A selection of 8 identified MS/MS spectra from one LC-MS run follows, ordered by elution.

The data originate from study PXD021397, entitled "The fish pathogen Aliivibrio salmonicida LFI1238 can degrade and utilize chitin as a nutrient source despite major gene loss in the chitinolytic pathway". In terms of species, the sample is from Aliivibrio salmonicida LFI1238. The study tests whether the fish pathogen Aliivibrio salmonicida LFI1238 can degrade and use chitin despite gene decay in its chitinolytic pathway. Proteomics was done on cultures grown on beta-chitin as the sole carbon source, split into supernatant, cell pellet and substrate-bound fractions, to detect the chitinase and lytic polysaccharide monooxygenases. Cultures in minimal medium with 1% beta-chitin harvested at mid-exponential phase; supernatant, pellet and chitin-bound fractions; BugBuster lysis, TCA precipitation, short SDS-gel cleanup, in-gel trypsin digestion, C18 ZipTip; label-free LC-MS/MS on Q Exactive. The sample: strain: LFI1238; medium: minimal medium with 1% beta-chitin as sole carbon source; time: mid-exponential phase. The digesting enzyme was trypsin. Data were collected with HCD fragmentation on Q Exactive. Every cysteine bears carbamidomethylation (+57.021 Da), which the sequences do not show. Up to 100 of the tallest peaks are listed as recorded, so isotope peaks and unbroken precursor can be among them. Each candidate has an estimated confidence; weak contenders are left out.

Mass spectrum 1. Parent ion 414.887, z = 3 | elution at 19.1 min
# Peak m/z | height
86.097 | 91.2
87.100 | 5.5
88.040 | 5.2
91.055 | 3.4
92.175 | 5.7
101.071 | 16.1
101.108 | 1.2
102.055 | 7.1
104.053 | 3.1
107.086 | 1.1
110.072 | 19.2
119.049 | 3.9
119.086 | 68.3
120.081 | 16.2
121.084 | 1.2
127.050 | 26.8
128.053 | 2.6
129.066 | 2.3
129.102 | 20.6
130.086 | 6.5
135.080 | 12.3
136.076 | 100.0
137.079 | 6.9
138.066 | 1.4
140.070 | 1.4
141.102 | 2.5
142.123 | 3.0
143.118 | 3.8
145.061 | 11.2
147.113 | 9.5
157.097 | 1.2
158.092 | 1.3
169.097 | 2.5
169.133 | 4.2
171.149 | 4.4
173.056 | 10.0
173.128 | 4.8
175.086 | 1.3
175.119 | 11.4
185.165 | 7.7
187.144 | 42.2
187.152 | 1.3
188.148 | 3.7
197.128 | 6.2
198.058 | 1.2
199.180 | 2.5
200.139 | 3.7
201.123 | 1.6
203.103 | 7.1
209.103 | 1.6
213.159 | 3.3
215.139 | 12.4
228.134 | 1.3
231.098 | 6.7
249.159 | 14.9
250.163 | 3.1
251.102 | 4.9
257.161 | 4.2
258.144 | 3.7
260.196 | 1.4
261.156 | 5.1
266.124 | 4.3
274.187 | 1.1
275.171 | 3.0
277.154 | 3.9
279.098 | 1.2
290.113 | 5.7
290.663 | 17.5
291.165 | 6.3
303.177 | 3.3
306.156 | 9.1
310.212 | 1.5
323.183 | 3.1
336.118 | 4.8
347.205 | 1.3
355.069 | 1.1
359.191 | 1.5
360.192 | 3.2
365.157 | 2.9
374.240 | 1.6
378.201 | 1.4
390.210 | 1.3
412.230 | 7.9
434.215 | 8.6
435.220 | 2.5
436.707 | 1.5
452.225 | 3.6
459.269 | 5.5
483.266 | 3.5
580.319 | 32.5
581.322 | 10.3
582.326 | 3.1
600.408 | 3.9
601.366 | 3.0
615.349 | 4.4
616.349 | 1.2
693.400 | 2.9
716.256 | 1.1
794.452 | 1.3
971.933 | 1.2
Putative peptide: GDYLTIPAHQK
ID confidence: high, 99%
Annotated peaks: 86.097 [imm L/I], 87.100 [imm L/I iso1], 88.040 [imm D], 101.071 [imm Q], 101.108 [imm K], 110.072 [imm H], 129.102 [y1-H2O], 130.086 [y1-NH3], 136.076 [imm Y], 137.079 [imm Y iso1], 141.102 [PA-CO internal], 145.061 [a2], 147.113 [y1], 169.097 [PA internal], 173.056 [b2], 187.144 [LT-CO internal], 188.148 [LT-CO internal iso1], 197.128 [LT-H2O internal], 209.103 [AH internal], 215.139 [LT internal], 249.159 [YL-CO internal], 250.163 [YL-CO internal iso1], 251.102 [DY-CO internal], 257.161 [y2-H2O], 258.144 [y2-NH3], 266.124 [HQ internal], 275.171 [y2], 277.154 [YL internal], 279.098 [DY internal], 290.663 [y5(2+)], 291.165 [y5(2+) iso1], 306.156 [PAH internal], 336.118 [b3], 347.205 [y6(2+)], 360.192 [YLT-H2O internal], 378.201 [YLT internal], 412.230 [y3], 434.215 [PAHQ internal], 435.220 [PAHQ internal iso1], 483.266 [y4], 580.319 [y5], 581.322 [y5 iso1], 582.326 [y5 iso2], 693.400 [y6], 794.452 [y7]

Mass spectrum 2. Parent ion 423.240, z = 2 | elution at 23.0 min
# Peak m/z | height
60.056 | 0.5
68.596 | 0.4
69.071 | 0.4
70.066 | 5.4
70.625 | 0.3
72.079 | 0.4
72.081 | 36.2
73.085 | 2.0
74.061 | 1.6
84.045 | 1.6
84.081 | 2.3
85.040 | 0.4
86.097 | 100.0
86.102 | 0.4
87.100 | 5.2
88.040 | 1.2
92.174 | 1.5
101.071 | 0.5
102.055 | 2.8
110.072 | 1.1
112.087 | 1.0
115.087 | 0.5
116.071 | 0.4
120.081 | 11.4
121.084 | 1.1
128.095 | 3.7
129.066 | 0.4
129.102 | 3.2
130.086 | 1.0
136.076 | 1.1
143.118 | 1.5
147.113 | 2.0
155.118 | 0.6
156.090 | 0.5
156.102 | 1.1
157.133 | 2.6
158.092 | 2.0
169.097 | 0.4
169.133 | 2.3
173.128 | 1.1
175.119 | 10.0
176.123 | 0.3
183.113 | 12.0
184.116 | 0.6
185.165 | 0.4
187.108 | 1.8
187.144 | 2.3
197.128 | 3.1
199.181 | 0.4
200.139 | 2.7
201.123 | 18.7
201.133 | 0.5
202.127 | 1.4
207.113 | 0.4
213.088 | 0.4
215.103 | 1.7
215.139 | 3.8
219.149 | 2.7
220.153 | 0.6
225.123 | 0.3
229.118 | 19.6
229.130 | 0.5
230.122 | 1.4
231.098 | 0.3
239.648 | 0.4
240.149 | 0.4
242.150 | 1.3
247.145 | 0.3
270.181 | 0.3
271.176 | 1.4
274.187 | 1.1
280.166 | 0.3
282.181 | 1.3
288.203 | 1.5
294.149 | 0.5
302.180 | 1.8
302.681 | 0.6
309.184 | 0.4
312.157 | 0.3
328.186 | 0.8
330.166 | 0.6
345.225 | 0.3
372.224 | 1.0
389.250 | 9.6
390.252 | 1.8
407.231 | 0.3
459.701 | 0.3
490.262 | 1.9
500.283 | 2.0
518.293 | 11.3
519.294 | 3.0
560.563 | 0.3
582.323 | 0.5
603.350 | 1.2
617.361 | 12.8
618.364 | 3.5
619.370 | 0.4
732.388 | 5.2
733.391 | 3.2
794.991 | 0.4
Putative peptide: LDVETLR
ID confidence: high, 99%
Annotated peaks: 72.081 [imm V], 73.085 [imm V iso1], 74.061 [imm T], 84.045 [imm E-H2O], 86.097 [imm L/I], 87.100 [imm L/I iso1], 88.040 [imm D], 102.055 [imm E], 112.087 [imm R-NH3], 158.092 [y1-NH3], 175.119 [y1], 176.123 [y1 iso1], 187.108 [DV-CO internal], 187.144 [TL-CO internal], 197.128 [TL-H2O internal], 201.123 [a2], 202.127 [a2 iso1], 213.088 [ET-H2O internal], 215.103 [DV internal], 215.139 [TL internal], 229.118 [b2], 230.122 [b2 iso1], 231.098 [ET internal], 271.176 [y2-NH3], 288.203 [y2], 309.184 [y5(2+)], 312.157 [VET-H2O internal], 328.186 [b3], 330.166 [VET internal], 372.224 [y3-NH3], 389.250 [y3], 390.252 [y3 iso1], 500.283 [y4-H2O], 518.293 [y4], 519.294 [y4 iso1], 617.361 [y5], 618.364 [y5 iso1], 619.370 [y5 iso2], 732.388 [y6], 733.391 [y6 iso1]

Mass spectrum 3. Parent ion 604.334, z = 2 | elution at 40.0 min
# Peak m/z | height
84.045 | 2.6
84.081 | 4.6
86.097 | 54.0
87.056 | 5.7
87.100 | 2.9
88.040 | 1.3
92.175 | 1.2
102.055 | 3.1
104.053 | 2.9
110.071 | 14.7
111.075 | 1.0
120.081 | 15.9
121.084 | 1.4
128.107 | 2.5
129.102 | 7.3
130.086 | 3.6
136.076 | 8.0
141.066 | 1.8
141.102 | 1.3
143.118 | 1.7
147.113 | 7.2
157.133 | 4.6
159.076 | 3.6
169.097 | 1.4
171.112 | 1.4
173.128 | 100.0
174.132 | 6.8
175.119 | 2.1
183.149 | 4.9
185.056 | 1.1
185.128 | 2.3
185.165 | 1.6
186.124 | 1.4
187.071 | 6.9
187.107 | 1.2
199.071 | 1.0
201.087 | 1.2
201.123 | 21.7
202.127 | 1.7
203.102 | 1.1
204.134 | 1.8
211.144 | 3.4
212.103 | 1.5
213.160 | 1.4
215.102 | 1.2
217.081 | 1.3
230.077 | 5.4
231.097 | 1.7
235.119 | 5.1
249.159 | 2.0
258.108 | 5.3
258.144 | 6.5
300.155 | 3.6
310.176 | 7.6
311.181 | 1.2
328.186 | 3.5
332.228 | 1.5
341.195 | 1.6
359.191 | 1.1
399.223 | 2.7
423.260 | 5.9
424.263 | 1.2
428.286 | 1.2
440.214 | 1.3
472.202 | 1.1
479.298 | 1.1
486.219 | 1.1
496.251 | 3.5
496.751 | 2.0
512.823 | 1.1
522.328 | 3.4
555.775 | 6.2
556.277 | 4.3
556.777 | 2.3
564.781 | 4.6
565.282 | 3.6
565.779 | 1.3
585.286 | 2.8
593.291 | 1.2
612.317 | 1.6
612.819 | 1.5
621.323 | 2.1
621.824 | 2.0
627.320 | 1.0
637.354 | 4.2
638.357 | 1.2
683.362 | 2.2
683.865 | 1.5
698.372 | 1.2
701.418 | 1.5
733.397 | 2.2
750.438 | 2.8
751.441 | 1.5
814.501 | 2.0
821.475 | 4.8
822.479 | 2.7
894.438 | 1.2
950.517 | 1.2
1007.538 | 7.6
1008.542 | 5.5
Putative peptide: SLGEAIDVLYK
ID confidence: high, 99%
Annotated peaks: 84.045 [imm E-H2O], 84.081 [imm K-NH3], 86.097 [imm L/I], 87.100 [imm L/I iso1], 88.040 [imm D], 102.055 [imm E], 129.102 [y1-H2O], 130.086 [y1-NH3], 136.076 [imm Y], 143.118 [LG-CO internal], 147.113 [y1], 157.133 [AI-CO internal], 159.076 [GE-CO internal], 171.112 [LG internal], 173.128 [a2], 174.132 [a2 iso1], 185.128 [AI internal], 185.165 [VL-CO internal], 187.071 [GE internal], 187.107 [DV-CO internal], 201.087 [EA internal], 201.123 [b2], 202.127 [b2 iso1], 213.160 [VL internal], 215.102 [DV internal], 258.108 [GEA internal], 258.144 [b3], 300.155 [LGE internal], 310.176 [y2], 311.181 [y2 iso1], 328.186 [IDV internal], 399.223 [AIDV internal], 423.260 [y3], 424.263 [y3 iso1], 440.214 [b5-H2O], 522.328 [y4], 637.354 [y5], 638.357 [y5 iso1], 750.438 [y6], 751.441 [y6 iso1], 821.475 [y7], 822.479 [y7 iso1], 950.517 [y8], 1007.538 [y9], 1008.542 [y9 iso1]

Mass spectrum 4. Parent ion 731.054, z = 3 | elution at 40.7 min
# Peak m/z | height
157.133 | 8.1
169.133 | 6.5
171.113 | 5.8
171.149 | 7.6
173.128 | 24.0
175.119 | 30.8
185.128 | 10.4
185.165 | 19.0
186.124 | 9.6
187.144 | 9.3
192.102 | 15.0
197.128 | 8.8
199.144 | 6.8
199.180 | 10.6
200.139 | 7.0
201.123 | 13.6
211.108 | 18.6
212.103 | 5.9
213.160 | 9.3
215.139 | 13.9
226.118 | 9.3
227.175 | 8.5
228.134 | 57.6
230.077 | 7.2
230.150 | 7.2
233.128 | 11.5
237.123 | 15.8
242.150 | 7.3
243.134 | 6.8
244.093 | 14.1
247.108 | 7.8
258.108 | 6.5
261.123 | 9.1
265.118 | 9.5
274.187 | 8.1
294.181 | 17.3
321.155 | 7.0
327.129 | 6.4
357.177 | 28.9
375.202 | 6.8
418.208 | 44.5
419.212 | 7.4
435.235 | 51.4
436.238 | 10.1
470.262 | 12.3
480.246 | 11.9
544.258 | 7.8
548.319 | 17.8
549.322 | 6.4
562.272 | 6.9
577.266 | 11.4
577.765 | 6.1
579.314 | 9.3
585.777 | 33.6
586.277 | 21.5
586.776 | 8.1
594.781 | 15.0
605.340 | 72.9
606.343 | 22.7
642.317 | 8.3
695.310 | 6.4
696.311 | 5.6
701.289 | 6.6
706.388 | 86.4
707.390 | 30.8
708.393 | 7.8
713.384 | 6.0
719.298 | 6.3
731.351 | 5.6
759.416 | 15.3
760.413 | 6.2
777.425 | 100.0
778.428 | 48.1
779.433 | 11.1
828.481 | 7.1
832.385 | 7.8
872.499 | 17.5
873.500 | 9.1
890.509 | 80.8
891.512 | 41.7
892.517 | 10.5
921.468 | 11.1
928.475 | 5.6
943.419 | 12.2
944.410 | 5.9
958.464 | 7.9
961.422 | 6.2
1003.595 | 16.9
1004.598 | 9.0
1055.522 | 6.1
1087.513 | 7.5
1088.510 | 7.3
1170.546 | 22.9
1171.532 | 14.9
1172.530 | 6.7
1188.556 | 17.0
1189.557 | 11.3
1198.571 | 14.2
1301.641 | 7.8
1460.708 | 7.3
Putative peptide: VQELKDMNETILATGLPYR
ID confidence: high, 99%
Annotated peaks: 157.133 [LA-CO internal], 171.113 [GL internal], 175.119 [y1], 185.128 [LA internal], 187.144 [TI-CO internal], 197.128 [TI-H2O internal], 199.180 [IL-CO internal], 200.139 [a2], 211.108 [b2-NH3], 215.139 [TI internal], 227.175 [IL internal], 228.134 [b2], 233.128 [PY-CO internal], 243.134 [EL internal], 244.093 [NE internal], 258.108 [QE internal], 261.123 [PY internal], 321.155 [y2-NH3], 357.177 [b3], 418.208 [y3-NH3], 419.212 [y3-NH3 iso1], 435.235 [y3], 436.238 [y3 iso1], 470.262 [b4], 544.258 [b9(2+)], 548.319 [y4], 549.322 [y4 iso1], 585.777 [b10-H2O(2+)], 586.277 [b10-H2O(2+) iso1], 586.776 [b10-H2O(2+) iso2], 594.781 [b10(2+)], 605.340 [y5], 606.343 [y5 iso1], 642.317 [b11-H2O(2+)], 706.388 [y6], 707.390 [y6 iso1], 708.393 [y6 iso2], 713.384 [b6], 759.416 [y7-H2O], 760.413 [y7-H2O iso1], 777.425 [y7], 778.428 [y7 iso1], 779.433 [y7 iso2], 872.499 [y8-H2O], 873.500 [y8-H2O iso1], 890.509 [y8], 891.512 [y8 iso1], 892.517 [y8 iso2], 958.464 [b8], 1003.595 [y9], 1004.598 [y9 iso1], 1087.513 [b9], 1088.510 [b9 iso1], 1170.546 [b10-H2O], 1171.532 [b10-NH3], 1172.530 [b10-NH3 iso1], 1188.556 [b10], 1189.557 [b10 iso1], 1301.641 [b11]

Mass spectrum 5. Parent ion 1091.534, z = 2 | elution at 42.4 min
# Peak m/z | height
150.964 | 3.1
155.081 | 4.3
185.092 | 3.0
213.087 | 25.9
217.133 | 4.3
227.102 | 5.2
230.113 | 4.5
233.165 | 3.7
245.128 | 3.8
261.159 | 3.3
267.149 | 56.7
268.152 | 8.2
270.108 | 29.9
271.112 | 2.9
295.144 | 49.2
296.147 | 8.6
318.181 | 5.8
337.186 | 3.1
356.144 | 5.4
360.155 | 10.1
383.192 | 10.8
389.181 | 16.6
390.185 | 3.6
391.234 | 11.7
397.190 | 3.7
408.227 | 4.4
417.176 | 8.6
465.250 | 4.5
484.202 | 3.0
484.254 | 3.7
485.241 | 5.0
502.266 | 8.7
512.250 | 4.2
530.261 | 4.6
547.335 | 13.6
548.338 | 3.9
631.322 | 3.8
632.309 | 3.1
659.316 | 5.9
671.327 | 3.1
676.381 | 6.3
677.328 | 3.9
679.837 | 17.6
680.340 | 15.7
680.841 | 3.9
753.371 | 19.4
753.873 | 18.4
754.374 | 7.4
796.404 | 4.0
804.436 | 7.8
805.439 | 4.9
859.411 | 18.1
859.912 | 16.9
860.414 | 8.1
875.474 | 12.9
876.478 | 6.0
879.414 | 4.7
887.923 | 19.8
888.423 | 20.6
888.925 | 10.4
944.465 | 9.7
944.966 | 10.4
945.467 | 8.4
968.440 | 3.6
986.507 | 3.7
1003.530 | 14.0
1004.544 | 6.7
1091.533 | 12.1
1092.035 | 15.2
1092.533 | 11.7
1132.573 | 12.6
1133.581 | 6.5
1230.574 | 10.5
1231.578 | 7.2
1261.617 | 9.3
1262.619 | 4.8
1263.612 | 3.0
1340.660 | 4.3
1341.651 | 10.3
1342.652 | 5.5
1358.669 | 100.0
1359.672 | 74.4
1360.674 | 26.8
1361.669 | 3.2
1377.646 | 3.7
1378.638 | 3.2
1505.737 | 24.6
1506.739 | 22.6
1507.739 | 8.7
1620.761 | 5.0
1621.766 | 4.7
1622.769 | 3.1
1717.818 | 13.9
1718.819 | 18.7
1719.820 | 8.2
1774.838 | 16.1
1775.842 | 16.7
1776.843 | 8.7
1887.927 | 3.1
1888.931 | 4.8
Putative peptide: FFLGPDFPEEQAQERPFK
ID confidence: high, 99%
Annotated peaks: 155.081 [GP internal], 185.092 [PD-CO internal], 213.087 [PD internal], 217.133 [FP-CO internal], 227.102 [PE internal], 233.165 [FL-CO internal], 245.128 [FP internal], 261.159 [FL internal], 267.149 [a2], 268.152 [a2 iso1], 270.108 [GPD internal], 271.112 [GPD internal iso1], 295.144 [b2], 296.147 [b2 iso1], 318.181 [FLG internal], 356.144 [PEE internal], 360.155 [PDF internal], 383.192 [LGPD internal], 391.234 [y3], 408.227 [b3], 417.176 [GPDF internal], 465.250 [b4], 484.202 [PEEQ internal], 547.335 [y4], 548.338 [y4 iso1], 659.316 [b6-H2O], 671.327 [y11-NH3(2+)], 676.381 [y5], 677.328 [b6], 679.837 [y11(2+)], 680.340 [y11(2+) iso1], 680.841 [y11(2+) iso2], 753.371 [y12(2+)], 753.873 [y12(2+) iso1], 754.374 [y12(2+) iso2], 804.436 [y6], 805.439 [y6 iso1], 859.411 [y14(2+)], 859.912 [y14(2+) iso1], 860.414 [y14(2+) iso2], 875.474 [y7], 876.478 [y7 iso1], 879.414 [y15-NH3(2+)], 887.923 [y15(2+)], 888.423 [y15(2+) iso1], 888.925 [y15(2+) iso2], 944.465 [y16(2+)], 944.966 [y16(2+) iso1], 945.467 [y16(2+) iso2], 986.507 [y8-NH3], 1003.530 [y8], 1091.533 [parent(2+)], 1092.035 [parent(2+) iso1], 1092.533 [parent(2+) iso2], 1132.573 [y9], 1133.581 [y9 iso1], 1261.617 [y10], 1262.619 [y10 iso1], 1263.612 [y10 iso2], 1340.660 [y11-H2O], 1341.651 [y11-NH3], 1342.652 [y11-NH3 iso1], 1358.669 [y11], 1359.672 [y11 iso1], 1360.674 [y11 iso2], 1361.669 [y11 iso3], 1505.737 [y12], 1506.739 [y12 iso1], 1507.739 [y12 iso2], 1620.761 [y13], 1621.766 [y13 iso1], 1622.769 [y13 iso2], 1717.818 [y14], 1718.819 [y14 iso1], 1719.820 [y14 iso2], 1774.838 [y15], 1775.842 [y15 iso1], 1776.843 [y15 iso2], 1887.927 [y16], 1888.931 [y16 iso1]

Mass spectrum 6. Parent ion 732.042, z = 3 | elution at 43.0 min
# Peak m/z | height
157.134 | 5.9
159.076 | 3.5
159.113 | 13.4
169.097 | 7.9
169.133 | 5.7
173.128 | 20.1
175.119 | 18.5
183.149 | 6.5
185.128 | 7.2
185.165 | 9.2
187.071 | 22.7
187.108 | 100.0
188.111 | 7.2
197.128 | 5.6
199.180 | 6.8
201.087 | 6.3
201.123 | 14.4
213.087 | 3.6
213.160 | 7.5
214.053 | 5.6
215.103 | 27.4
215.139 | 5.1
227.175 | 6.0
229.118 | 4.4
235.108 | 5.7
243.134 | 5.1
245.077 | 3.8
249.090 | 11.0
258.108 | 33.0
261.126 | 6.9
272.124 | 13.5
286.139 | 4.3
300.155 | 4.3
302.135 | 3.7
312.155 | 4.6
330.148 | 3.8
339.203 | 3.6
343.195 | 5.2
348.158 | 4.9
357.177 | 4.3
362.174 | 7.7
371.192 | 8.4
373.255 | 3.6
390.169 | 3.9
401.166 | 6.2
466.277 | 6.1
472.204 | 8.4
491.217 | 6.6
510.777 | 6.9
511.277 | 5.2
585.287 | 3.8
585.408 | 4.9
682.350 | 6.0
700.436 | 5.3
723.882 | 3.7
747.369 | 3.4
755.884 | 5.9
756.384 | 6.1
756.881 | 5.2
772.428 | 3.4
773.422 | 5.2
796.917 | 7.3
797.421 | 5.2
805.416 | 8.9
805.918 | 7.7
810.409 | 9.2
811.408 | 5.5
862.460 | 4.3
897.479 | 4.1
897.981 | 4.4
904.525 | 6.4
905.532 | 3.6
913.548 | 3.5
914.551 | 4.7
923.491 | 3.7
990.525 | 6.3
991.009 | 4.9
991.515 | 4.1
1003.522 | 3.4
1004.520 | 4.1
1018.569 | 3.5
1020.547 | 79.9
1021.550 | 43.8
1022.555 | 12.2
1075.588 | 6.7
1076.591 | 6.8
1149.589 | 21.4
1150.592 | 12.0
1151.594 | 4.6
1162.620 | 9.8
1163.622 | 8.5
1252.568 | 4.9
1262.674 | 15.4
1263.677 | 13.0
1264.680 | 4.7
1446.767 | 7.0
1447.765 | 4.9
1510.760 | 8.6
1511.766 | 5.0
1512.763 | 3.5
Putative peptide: DVGEAIVTM[Oxidation]LEPIQSEYKR
ID confidence: high, 99%
Annotated peaks: 157.134 [AI-CO internal], 173.128 [VT-CO internal], 175.119 [y1], 185.128 [AI internal], 185.165 [IV-CO internal], 187.108 [a2], 188.111 [a2 iso1], 201.087 [EA internal], 201.123 [VT internal], 213.160 [IV internal], 215.103 [b2], 215.139 [LE-CO internal], 243.134 [LE internal], 249.090 [TM[Oxidation] internal], 258.108 [GEA internal], 261.126 [M[Oxidation]L internal], 272.124 [b3], 286.139 [VGE internal], 330.148 [VTM[Oxidation]-H2O internal], 339.203 [PIQ internal], 348.158 [VTM[Oxidation] internal], 357.177 [VGEA internal], 362.174 [TM[Oxidation]L internal], 371.192 [GEAI internal], 390.169 [M[Oxidation]LE internal], 401.166 [b4], 466.277 [y3], 472.204 [b5], 491.217 [TM[Oxidation]LE internal], 510.777 [y8(2+)], 511.277 [y8(2+) iso1], 585.287 [b6], 682.350 [y5], 723.882 [y12-CH4SO(2+)], 747.369 [y12-NH3(2+)], 755.884 [y12(2+)], 756.384 [y12(2+) iso1], 756.881 [y12(2+) iso2], 805.416 [y13(2+)], 805.918 [y13(2+) iso1], 810.409 [y6], 811.408 [y6 iso1], 897.479 [y15(2+)], 897.981 [y15(2+) iso1], 923.491 [y7], 1003.522 [y8-NH3], 1004.520 [y8-NH3 iso1], 1020.547 [y8], 1021.550 [y8 iso1], 1022.555 [y8 iso2], 1149.589 [y9], 1150.592 [y9 iso1], 1151.594 [y9 iso2], 1262.674 [y10], 1263.677 [y10 iso1], 1264.680 [y10 iso2], 1446.767 [y12-CH4SO], 1447.765 [y12-CH4SO iso1], 1510.760 [y12], 1511.766 [y12 iso1], 1512.763 [y12 iso2]
Further peaks fit a co-eluting peptide: ADISGNGFDIVVVR (2+), giving 187.071 [b2], 300.155 [b3], 373.255 [y3], 585.408 [y5], 700.436 [y6], 904.525 [y8], 1018.569 [y9], 1075.588 [y10], 1162.620 [y11]

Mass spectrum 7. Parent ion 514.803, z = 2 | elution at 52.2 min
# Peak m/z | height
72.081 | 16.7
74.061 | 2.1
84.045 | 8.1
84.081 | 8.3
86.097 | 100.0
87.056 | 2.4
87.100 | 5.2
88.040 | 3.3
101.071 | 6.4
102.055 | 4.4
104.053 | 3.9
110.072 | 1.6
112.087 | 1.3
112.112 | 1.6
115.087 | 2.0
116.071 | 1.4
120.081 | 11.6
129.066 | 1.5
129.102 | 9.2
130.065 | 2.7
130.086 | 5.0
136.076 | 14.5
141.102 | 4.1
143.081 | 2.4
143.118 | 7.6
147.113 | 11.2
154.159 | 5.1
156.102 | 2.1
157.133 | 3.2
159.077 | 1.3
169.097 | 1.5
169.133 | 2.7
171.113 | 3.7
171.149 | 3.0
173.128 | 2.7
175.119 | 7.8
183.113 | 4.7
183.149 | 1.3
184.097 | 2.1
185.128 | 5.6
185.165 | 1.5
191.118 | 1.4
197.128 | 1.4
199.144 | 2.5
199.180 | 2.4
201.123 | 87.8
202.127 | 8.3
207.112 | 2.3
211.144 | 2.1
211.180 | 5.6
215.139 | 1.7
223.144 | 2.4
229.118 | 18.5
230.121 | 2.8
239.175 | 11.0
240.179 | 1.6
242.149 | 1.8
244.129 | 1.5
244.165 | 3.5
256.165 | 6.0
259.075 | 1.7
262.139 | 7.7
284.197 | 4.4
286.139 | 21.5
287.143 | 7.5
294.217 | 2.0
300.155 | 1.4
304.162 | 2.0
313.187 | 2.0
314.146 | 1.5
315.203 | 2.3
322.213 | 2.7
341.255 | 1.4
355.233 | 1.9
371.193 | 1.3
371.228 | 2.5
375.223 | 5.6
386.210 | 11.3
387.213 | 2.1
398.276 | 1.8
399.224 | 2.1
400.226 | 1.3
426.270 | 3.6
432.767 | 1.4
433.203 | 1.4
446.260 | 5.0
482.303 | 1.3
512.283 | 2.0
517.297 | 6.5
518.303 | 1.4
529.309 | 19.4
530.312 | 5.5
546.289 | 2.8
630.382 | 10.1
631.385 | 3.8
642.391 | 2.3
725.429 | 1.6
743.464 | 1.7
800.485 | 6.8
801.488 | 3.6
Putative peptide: DLGILAALDK
ID confidence: high, 99%
Annotated peaks: 84.081 [imm K-NH3], 86.097 [imm L/I], 87.100 [imm L/I iso1], 88.040 [a1], 115.087 [AA-CO internal], 129.102 [y1-H2O], 130.086 [y1-NH3], 143.081 [AA internal], 143.118 [LG-CO internal], 147.113 [y1], 157.133 [LA-CO internal], 171.113 [LG internal], 185.128 [LA internal], 201.123 [a2], 202.127 [a2 iso1], 229.118 [b2], 230.121 [b2 iso1], 244.129 [y2-H2O], 256.165 [LAA internal], 262.139 [y2], 284.197 [LGI internal], 286.139 [b3], 287.143 [b3 iso1], 300.155 [ALD internal], 355.233 [GILA internal], 371.193 [AALD internal], 371.228 [a4], 375.223 [y3], 399.224 [b4], 446.260 [y4], 517.297 [y5], 518.303 [y5 iso1], 630.382 [y6], 631.385 [y6 iso1], 743.464 [y7], 800.485 [y8], 801.488 [y8 iso1]

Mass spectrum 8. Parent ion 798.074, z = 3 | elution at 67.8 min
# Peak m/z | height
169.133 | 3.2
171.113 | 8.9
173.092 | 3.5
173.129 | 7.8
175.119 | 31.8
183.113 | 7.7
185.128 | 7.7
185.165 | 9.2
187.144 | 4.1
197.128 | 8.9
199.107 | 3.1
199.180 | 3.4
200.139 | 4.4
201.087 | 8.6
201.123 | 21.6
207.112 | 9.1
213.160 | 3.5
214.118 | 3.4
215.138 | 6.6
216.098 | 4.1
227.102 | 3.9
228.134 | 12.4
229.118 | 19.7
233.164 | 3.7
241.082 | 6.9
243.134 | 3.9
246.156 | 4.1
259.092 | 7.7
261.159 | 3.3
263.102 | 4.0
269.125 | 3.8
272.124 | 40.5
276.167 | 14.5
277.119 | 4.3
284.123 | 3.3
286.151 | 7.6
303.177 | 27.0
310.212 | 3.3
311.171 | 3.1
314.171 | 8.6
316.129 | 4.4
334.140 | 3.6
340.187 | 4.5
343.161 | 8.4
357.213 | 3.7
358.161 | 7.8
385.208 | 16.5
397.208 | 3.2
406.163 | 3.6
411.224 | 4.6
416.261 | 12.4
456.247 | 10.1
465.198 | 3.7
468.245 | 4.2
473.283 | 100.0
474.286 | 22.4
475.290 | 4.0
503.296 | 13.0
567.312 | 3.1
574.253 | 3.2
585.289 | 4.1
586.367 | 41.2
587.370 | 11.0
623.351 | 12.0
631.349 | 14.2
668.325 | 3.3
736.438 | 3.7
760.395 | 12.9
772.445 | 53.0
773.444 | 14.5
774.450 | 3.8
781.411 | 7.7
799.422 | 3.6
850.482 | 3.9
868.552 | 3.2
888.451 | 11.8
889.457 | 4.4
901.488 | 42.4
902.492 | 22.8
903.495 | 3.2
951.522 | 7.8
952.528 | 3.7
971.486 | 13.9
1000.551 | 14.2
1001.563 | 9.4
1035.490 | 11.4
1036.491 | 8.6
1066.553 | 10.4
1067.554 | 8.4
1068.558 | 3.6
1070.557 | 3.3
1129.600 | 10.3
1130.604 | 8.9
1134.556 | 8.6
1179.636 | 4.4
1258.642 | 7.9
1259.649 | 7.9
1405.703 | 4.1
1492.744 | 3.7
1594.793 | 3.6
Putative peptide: AAELAETLTSFEEVEWIGLGAR
ID confidence: high, 99%
Annotated peaks: 171.113 [IG internal], 173.092 [AE-CO internal], 175.119 [y1], 185.128 [LA internal], 187.144 [TL-CO internal], 197.128 [TL-H2O internal], 201.087 [AE internal], 201.123 [EV-CO internal], 215.138 [TL internal], 228.134 [GLG internal], 229.118 [EV internal], 241.082 [EE-H2O internal], 243.134 [EL internal], 246.156 [y2], 259.092 [EE internal], 272.124 [b3], 277.119 [FE internal], 286.151 [y3-NH3], 303.177 [y3], 314.171 [AEL internal], 316.129 [EW internal], 357.213 [a4], 358.161 [EEV internal], 385.208 [b4], 406.163 [FEE internal], 416.261 [y4], 456.247 [b5], 465.198 [TSFE internal], 473.283 [y5], 474.286 [y5 iso1], 475.290 [y5 iso2], 585.289 [b6], 586.367 [y6], 587.370 [y6 iso1], 668.325 [b7-H2O], 772.445 [y7], 773.444 [y7 iso1], 774.450 [y7 iso2], 781.411 [b8-H2O], 901.488 [y8], 902.492 [y8 iso1], 903.495 [y8 iso2], 1000.551 [y9], 1129.600 [y10], 1130.604 [y10 iso1], 1134.556 [b11], 1258.642 [y11], 1259.649 [y11 iso1], 1405.703 [y12], 1492.744 [y13]